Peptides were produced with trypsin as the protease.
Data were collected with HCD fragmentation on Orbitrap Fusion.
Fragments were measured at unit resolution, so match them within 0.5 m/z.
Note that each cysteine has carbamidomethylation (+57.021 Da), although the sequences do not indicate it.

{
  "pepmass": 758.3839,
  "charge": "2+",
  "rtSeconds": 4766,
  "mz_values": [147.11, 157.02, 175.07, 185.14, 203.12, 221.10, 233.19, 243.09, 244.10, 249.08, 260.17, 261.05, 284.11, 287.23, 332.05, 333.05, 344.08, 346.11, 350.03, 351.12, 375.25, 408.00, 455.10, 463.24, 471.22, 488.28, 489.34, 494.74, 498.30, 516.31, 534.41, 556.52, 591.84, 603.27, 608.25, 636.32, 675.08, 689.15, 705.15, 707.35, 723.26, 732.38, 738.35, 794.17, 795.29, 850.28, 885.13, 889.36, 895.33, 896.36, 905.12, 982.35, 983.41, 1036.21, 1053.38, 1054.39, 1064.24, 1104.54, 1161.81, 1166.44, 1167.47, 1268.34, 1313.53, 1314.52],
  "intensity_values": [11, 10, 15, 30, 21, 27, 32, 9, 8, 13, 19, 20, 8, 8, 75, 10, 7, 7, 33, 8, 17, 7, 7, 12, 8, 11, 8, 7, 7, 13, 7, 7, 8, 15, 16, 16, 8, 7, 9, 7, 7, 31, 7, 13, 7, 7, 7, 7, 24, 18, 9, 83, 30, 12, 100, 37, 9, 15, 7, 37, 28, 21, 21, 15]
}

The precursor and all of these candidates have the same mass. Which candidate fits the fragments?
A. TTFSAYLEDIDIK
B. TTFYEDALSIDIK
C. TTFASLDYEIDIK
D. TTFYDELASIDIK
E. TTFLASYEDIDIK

Answer: E

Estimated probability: 99%
Labelled peaks:
y_1 147.11
y_2 260.17
y_3 375.25
y_4 488.28
y_5 603.27
y_6 732.38
y_8 982.35
y_9 1053.38
y_10 1166.44
y_11 1313.53
b_2 203.12
b_3 350.03
b_4 463.24
y_2-NH3 243.09
y_4-NH3 471.22
b_3-H2O 332.05
b_5-H2O 516.31
a_2 175.07
y_7 or b_8-H2O 895.33
b_3 isotope 351.12
y_8 isotope 983.41
y_9 isotope 1054.39
y_10 isotope 1167.47
y_11 isotope 1314.52